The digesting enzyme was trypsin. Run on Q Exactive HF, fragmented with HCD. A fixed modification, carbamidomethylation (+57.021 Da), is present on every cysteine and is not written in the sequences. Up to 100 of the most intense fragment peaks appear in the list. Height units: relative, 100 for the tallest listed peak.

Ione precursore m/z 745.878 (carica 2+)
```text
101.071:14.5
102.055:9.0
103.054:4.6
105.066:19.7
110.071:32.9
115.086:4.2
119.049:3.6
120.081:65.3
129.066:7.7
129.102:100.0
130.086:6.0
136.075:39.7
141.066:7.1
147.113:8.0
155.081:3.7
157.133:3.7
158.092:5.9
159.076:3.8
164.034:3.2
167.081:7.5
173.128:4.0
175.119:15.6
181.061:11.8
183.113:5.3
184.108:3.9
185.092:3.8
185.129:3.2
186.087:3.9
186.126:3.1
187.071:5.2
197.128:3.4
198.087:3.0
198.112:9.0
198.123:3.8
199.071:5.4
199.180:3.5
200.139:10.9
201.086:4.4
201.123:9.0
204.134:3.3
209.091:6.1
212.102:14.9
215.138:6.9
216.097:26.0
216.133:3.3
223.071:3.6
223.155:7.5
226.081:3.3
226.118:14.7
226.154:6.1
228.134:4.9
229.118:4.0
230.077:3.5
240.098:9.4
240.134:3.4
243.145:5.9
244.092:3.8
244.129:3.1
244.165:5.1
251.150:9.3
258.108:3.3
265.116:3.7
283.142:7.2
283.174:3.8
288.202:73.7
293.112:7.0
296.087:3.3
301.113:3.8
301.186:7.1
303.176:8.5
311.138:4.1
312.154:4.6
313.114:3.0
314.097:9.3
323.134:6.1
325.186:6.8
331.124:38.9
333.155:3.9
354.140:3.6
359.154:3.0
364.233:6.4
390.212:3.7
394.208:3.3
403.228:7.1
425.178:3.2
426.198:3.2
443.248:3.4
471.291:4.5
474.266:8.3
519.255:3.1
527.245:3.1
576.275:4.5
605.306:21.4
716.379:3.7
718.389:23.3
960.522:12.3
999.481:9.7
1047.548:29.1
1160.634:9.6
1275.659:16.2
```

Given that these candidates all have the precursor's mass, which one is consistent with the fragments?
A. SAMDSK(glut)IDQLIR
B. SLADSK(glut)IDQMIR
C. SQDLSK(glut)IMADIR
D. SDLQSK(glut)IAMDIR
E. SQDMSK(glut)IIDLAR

Answer: C
Per candidate, the matched b and y ions number 3 for A, 3 for B, 12 for C, 7 for D and 6 for E.

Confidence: 90%
Fragment assignments:
imm(Q)	101.071
y1-NH3	158.092
y1	175.119
b2-H2O	198.087
b2-NH3	199.071
b2	216.097
y2	288.202
b3-H2O	313.114
b3-NH3	314.097
b3	331.124
y3	403.228
b4-H2O	426.198
LSK(glut) internal	443.248
y4	474.266
y5	605.306
y6	718.389
y7	960.522
b8-H2O	999.481
y8	1047.548
y9	1160.634
y10	1275.659